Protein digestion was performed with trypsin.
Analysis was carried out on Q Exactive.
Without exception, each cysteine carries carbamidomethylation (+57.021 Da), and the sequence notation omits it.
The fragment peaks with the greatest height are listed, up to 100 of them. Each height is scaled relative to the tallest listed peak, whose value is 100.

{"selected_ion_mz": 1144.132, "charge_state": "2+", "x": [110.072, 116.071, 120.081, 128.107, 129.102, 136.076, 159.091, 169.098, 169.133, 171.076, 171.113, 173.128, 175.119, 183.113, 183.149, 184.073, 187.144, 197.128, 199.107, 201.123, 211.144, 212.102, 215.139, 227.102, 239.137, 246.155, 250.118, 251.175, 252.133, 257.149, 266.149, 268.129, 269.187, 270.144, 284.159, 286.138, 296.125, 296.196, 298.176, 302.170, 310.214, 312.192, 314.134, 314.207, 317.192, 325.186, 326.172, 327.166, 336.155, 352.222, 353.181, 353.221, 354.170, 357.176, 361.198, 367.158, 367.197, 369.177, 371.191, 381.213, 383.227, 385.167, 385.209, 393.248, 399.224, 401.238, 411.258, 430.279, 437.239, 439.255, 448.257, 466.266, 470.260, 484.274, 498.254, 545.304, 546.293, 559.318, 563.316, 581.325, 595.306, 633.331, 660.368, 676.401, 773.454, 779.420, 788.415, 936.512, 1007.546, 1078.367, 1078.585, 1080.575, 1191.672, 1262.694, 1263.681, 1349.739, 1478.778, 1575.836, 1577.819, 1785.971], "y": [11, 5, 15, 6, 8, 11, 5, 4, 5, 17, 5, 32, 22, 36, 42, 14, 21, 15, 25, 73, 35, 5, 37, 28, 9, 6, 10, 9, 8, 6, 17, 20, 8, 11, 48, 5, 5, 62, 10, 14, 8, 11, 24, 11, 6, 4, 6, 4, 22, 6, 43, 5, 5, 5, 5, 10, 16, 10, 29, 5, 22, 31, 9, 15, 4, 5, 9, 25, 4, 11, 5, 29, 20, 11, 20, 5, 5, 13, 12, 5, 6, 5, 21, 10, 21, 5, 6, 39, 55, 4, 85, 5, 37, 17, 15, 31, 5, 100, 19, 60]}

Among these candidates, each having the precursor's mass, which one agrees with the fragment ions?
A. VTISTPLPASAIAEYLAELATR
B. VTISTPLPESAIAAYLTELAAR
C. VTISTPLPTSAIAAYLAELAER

B
Totals of matched b and y ions: 11 for A, 20 for B and 8 for C.

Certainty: 0.99
Assigned peaks: y(1) at 175.119; y(2) at 246.155; y(3) at 317.192; y(4) at 430.279; y(5) at 559.318; y(6) at 660.368; y(7) at 773.454; y(8) at 936.512; y(9) at 1007.546; y(10) at 1078.585; y(11) at 1191.672; y(12) at 1262.694; y(13) at 1349.739; y(14) at 1478.778; y(15) at 1575.836; y(15)++ at 788.415; y(17) at 1785.971; b(2) at 201.123; b(3) at 314.207; b(4) at 401.238; y(15)-H2O++ at 779.420; b(2)-H2O at 183.113; b(3)-H2O at 296.196; b(4)-H2O at 383.227; b(5)-H2O at 484.274; b(6)-H2O at 581.325; a(2) at 173.128; internal TP-CO at 171.113; internal PL-CO at 183.149; internal TI-CO at 187.144; internal TI-H2O at 197.128; internal TP at 199.107; internal PL at 211.144; internal TI at 215.139; internal PE at 227.102; internal STP-H2O at 268.129; internal TIS-H2O at 284.159; internal STP at 286.138; internal PES-H2O at 296.125; internal TIS at 302.170; internal TPL at 312.192; internal PES at 314.134; internal ELAA at 385.209; internal ISTP at 399.224; internal PLPE at 437.239; internal PESAI at 498.254; internal PLPESA at 595.306; imm(Y) at 136.076